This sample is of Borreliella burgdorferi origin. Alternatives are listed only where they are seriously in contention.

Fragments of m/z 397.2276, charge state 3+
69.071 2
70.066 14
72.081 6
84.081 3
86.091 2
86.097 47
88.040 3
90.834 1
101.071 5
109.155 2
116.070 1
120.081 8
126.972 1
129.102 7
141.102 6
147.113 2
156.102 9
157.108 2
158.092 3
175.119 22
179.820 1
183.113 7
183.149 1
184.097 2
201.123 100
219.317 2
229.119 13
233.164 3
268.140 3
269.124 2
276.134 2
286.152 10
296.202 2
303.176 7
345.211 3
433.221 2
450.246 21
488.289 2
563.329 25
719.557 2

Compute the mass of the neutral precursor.
First m/z − 1.00728, then × 3: 1188.661 Da.

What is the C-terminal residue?
Arginine (R).

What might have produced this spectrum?
(+42.01)-RLSDILFQR
Confidence in the match: near certain, 99%
Could also be: none

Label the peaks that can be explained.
{"y1": 175.119, "y2": 303.176, "y3": 450.246, "y4": 563.329, "y1-H2O": 157.108, "y1-NH3": 158.092, "y2-NH3": 286.152, "y3-NH3": 433.221, "LS-H2O internal": 183.113, "LS internal": 201.123, "DI internal": 229.119, "FQ internal": 276.134, "imm. L/I": 86.097, "imm. D": 88.040, "imm. Q": 101.071, "imm. F": 120.081}

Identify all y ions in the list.
y1, y2, y3 and y4.

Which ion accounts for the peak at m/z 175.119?
For m/z 175.119, the assignment is y1: the last residue (R), charge 1+.

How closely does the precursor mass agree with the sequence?
The expected m/z is 397.2278, making the error -0.4 ppm.